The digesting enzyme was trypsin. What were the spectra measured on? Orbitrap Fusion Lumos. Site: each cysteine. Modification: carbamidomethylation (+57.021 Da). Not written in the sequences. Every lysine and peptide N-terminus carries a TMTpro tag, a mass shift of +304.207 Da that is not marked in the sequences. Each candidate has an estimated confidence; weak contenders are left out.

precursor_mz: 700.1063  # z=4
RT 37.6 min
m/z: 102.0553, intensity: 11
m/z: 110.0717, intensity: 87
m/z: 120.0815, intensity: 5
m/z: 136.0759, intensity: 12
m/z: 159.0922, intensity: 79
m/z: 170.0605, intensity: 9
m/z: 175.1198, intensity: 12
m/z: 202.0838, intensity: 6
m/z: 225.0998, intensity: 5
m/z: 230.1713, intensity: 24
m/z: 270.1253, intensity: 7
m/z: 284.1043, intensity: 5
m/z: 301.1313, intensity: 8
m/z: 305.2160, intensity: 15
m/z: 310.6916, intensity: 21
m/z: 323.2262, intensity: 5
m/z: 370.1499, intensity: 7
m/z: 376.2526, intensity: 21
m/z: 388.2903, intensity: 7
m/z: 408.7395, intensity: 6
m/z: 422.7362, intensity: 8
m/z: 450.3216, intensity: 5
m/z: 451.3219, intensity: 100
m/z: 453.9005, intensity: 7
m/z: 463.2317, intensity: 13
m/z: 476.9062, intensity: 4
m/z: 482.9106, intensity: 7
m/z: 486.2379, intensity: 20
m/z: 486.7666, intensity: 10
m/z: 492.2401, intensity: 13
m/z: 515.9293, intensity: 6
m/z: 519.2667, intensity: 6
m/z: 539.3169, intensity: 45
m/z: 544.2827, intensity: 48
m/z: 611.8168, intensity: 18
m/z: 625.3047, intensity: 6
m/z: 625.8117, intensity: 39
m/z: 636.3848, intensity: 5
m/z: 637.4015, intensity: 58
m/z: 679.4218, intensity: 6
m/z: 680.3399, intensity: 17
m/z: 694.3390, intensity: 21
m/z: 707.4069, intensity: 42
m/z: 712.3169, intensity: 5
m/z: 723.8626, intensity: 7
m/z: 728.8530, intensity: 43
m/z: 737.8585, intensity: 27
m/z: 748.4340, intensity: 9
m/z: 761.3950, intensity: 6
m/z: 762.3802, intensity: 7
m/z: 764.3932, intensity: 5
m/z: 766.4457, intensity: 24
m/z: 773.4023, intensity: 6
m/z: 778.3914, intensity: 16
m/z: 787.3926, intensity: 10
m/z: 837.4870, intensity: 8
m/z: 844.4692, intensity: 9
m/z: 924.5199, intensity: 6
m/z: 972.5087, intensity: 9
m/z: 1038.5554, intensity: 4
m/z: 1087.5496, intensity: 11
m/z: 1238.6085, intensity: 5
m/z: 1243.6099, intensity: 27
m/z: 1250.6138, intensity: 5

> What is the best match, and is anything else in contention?
#1 AYPAHQDYHSVWNSAEWK (99%)

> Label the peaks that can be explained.
451.32 (y1); 637.40 (y2); 766.45 (y3); 837.49 (y4); 924.52 (y5); 1038.56 (y6); 376.25 (b1); 539.32 (b2); 707.41 (b4); 844.47 (b5); 422.74 (b5²⁺); 486.77 (b6²⁺); 1087.55 (b7); 544.28 (b7²⁺); 1250.61 (b8); 625.81 (b8²⁺); 694.34 (b9²⁺); 463.23 (b9³⁺); 737.86 (b10²⁺); 492.24 (b10³⁺); 787.39 (b11²⁺); 625.30 (b13³⁺); 310.69 (y2-NH3²⁺); 748.43 (y3-H2O); 728.85 (b10-H2O²⁺); 778.39 (b11-H2O²⁺); 202.08 (internal NS); 225.10 (internal HS); 301.13 (internal YH); 102.06 (imm(E)); 110.07 (imm(H)); 136.08 (imm(Y)); 159.09 (imm(W)); 305.22 (intact tag)

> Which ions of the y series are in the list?
y1, y2, y3, y4, y5 and y6.